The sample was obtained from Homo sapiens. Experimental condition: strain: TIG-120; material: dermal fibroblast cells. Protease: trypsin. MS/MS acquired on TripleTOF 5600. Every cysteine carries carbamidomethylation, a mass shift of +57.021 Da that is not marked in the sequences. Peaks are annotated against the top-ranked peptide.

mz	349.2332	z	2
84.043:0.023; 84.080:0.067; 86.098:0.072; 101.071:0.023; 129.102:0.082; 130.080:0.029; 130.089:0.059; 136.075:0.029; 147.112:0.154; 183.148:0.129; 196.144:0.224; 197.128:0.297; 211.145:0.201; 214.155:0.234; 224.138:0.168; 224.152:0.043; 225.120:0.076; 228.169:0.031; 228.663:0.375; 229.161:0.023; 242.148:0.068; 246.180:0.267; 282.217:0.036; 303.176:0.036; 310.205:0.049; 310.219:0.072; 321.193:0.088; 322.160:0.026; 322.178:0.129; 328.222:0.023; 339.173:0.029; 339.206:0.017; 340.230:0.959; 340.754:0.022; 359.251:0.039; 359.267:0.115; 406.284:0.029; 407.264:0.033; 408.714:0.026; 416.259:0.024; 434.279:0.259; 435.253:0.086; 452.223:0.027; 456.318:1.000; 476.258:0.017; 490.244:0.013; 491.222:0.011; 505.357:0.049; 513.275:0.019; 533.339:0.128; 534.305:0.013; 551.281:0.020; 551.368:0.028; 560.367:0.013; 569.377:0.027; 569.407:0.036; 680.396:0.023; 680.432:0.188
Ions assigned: 84.080 -> Imm-K-17 | 86.098 -> Imm-L/I | 101.071 -> a2 | 129.102 -> y1-18 | 147.112 -> y1 | 183.148 -> int LP-28 | 197.128 -> int PV | 211.145 -> int LP | 214.155 -> a3 | 224.138 -> b3-18 | 228.663 -> y4^2 | 242.148 -> b3 | 321.193 -> b4-18 | 339.206 -> b4 | 340.230 -> p-18^2 | 359.267 -> y3 | 456.318 -> y4 | 533.339 -> b6-18 | 569.407 -> y5
Best match: AGLPVIK [0.60]
Precursor neutral mass: 696.452 Da